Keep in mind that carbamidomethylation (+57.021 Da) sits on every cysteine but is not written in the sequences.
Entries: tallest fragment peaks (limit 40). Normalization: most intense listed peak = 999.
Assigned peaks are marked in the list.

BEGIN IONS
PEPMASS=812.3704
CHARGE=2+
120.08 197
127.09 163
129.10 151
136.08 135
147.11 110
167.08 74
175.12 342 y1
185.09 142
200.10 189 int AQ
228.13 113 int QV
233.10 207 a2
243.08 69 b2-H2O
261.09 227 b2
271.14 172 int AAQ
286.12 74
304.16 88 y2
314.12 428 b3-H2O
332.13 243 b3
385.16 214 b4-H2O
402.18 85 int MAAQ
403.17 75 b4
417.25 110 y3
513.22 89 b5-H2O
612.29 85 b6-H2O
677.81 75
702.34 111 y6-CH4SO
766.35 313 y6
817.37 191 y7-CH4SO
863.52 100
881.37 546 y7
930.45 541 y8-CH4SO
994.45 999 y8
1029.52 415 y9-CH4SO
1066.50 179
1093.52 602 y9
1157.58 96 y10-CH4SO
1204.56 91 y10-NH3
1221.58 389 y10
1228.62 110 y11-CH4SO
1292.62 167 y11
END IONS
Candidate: EMAAQVLDSM[Oxidation]DLER
Conf.: very high, 99%
PTMs: oxidation on M10
Formula: C65H110N18O26S2
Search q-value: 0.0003
Protein match: Elongation factor 4 (lepA, A0A7H8UED1)
Neutral mass: 1622.726 Da

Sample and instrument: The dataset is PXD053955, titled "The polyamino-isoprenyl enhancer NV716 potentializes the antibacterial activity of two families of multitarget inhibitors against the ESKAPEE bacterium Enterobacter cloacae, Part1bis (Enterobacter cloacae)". The material is from Enterobacter cloacae. Experimental condition: strain: ATCC 23355; material: cell lysate; extract: streptavidin enrichment of click-labelled proteins. The enzyme used for digestion was trypsin. The measurements were made on Q Exactive Plus. Peaks come from MaxQuant's processed lists, in which most multiply charged fragments are given as 1+.